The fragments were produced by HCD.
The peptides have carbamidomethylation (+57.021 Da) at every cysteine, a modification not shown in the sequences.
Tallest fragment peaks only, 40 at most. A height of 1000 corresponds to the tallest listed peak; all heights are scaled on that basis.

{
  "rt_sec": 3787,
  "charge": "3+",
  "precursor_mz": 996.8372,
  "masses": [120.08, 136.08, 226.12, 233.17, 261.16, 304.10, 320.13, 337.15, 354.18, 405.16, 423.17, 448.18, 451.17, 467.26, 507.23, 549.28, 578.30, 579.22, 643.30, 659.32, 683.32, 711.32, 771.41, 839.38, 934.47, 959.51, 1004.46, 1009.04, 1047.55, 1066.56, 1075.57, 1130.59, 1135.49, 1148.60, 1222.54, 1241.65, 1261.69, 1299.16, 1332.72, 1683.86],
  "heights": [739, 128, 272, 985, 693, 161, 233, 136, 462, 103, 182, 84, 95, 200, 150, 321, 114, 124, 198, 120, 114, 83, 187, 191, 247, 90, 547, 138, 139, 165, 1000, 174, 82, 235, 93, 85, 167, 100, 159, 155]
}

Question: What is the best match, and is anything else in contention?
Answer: FLMDGFQPQQLSTYALTLYKHTATVD
Probability: 99%
Could also be: none found

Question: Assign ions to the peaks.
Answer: 643.30 (y6); 771.41 (y7); 934.47 (y8); 1047.55 (y9); 1148.60 (y10); 1261.69 (y11); 1332.72 (y12); 1683.86 (y15); 1075.57 (y19++); 1241.65 (y22++); 1299.16 (y23++); 261.16 (b2); 507.23 (b4); 711.32 (b6); 839.38 (b7); 1130.59 (y10-H2O); 1066.56 (y19-H2O++); 233.17 (a2); 683.32 (a6); 226.12 (QP internal); 304.10 (MDG internal); 320.13 (DGF internal); 354.18 (QPQ internal); 448.18 (DGFQ internal); 451.17 (MDGF internal); 467.26 (PQQL internal); 120.08 (immonium F); 136.08 (immonium Y)